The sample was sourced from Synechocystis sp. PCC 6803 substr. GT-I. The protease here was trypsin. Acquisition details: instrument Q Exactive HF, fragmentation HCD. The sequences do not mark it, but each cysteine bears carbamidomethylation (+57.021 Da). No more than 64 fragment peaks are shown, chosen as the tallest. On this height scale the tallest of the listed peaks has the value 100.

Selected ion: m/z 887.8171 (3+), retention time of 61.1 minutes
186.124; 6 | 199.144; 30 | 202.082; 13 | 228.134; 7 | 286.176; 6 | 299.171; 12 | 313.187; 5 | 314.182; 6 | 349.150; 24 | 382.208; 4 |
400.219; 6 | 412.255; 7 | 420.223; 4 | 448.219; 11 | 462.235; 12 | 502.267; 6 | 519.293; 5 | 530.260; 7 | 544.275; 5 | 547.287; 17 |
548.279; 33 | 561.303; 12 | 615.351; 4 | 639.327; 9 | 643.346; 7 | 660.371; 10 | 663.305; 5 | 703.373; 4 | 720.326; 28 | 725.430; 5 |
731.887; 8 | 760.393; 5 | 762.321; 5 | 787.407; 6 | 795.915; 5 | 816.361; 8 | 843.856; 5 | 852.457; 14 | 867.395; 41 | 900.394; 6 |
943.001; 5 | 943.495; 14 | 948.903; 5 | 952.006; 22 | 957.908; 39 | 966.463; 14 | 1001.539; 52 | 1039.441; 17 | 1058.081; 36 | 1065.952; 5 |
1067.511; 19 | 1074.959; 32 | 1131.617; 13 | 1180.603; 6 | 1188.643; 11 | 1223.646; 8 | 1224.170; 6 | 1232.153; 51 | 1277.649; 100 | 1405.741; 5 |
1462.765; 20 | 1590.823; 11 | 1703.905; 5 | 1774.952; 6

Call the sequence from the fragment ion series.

The 3+ precursor ion, m/z 887.8171, has neutral mass 2660.429 Da.

Start at 19.018 (water plus a proton) and follow the y series from the C-terminus:
y(n) 548.279: +529.261 = a stretch that the mass alone does not identify
y(n) 663.305: +115.026 = D
y(n) 720.326: +57.021 = G
y(n) 867.395: +147.069 = F
y(n) 966.463: +99.068 = V
y(n) 1067.511: +101.048 = T
y(n) 1180.603: +113.092 = L/I
y(n) 1277.649: +97.046 = P
y(n) 1405.741: +128.092 = K
y(n) 1462.765: +57.024 = G
y(n) 1590.823: +128.058 = Q
y(n) 1703.905: +113.082 = L/I
y(n) 1774.952: +71.047 = A
Taking the last y ion from MH+ leaves 886.48 = a stretch that the mass alone does not identify

Reading the b ions from the N-terminus, with a proton (1.007) as the start:
b2 199.144: +198.137 = a mass that would fit V + V
b3 286.176: +87.032 = S
b4 400.219: +114.043 = N
b5 547.287: +147.068 = F
b6 660.371: +113.084 = L/I

The complement of y 1774.952 lies 227.12 from b 660.371: a gap consistent with A + R, or L/I + N, or Q + V

Together the steps give [gap 198.137]SNFL[gap 227.12]ALQGKPLTVFGD[gap 529.261], with each open stretch written as its mass. Leu and Ile weigh the same, so both are written L.

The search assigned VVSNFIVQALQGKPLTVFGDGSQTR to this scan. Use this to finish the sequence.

198.137: VV, 198.137 by calculation
227.12: VQ, 227.127 by calculation
529.261: GSQTR, 529.261 by calculation
Whole peptide: calculated 2660.429 Da, measured 2660.429.

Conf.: 0.99
Assigned peaks:
548.279: y_5
663.305: y_6 +D
720.326: y_7 +G
867.395: y_8 +F
966.463: y_9 +V
1067.511: y_10 +T
1180.603: y_11 +L
1277.649: y_12 +P
639.327: y_12^2
1405.741: y_13 +K
703.373: y_13^2
1462.765: y_14 +G
731.887: y_14^2
1590.823: y_15 +Q
795.915: y_15^2
1703.905: y_16 +L
852.457: y_16^2
1774.952: y_17 +A
952.006: y_18^2 +Q
1001.539: y_19^2 +V
1058.081: y_20^2 +I
1131.617: y_21^2 +F
1188.643: y_22^2 +N
1232.153: y_23^2 +S
199.144: b_2 +VV
286.176: b_3 +S
400.219: b_4 +N
547.287: b_5 +F
660.371: b_6 +I
787.407: y_15-NH3^2
943.001: y_18-H2O^2
943.495: y_18-NH3^2
1223.646: y_23-NH3^2
382.208: b_4-H2O
530.260: b_5-NH3
643.346: b_6-NH3
519.293: a_5
186.124: GK internal
202.082: SN internal
228.134: VQ internal
299.171: VQA internal
313.187: QAL internal
314.182: QGK internal
349.150: SNF internal
412.255: IVQA internal
448.219: VSNF internal
462.235: SNFI internal
615.351: PLTVFG internal